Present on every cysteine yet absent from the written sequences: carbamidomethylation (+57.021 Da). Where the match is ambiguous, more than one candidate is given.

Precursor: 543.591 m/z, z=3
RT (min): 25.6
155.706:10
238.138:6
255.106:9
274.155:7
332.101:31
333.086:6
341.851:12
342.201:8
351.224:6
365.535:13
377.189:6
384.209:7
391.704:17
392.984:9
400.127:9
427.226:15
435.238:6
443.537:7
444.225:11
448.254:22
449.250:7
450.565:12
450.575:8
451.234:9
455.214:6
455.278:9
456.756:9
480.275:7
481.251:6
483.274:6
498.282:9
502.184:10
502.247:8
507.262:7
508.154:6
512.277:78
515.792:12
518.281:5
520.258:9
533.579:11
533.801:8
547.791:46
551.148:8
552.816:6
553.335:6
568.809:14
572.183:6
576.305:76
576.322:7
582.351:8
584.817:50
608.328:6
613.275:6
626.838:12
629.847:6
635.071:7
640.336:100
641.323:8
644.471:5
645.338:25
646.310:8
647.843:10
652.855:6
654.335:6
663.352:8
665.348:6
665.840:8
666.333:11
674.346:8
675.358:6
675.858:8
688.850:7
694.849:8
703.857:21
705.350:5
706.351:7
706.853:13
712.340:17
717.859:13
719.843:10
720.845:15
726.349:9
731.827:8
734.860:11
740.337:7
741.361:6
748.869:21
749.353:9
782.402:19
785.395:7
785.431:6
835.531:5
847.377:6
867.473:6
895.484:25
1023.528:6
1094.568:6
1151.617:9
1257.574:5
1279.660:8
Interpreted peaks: 332.101 (y3-H2O), 333.086 (y3-NH3), 342.201 (int(EIV)), 391.704 (b6 2+), 512.277 (b8 2+), 547.791 (b9 2+), 576.305 (b10 2+), 640.336 (b11 2+), 645.338 (b5), 740.337 (b13-NH3 2+), 741.361 (y13 2+), 748.869 (b13 2+), 782.402 (b6), 847.377 (y8), 895.484 (b7), 1023.528 (b8), 1094.568 (b9), 1151.617 (b10), 1279.660 (b11)
Best match: M[+15.9949]REIVHIQAGQCGN (50%); alternatively M[+15.9949]REIVHLQAGQCGN (50%)
Measured neutral mass: 1627.751 Da

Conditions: In terms of species, the sample is from Homo sapiens. The study asks which C-terminal tail residues of glucagon-family class B1 GPCRs (GCGR, GIPR, GLP-1R) become phosphorylated after agonist stimulation. In this bottom-up dataset, HEK293-derived cells transiently expressing FLAG-tagged GCGR or GIPR were stimulated for 10 min with 1 µM native peptide agonist or DMSO vehicle. In a further GCGR experiment, cells were treated with a biotinylated agonist or antagonist and the receptor was enriched on streptavidin. Receptors were immunoprecipitated or enriched and digested with trypsin for phosphopeptide quantification. The sample: strain: FreeStyle 293-F; material: cells; treatment: glucagon (1-29); dose: 1 µM; time: 10 min. Enzymatic digestion was performed using trypsin.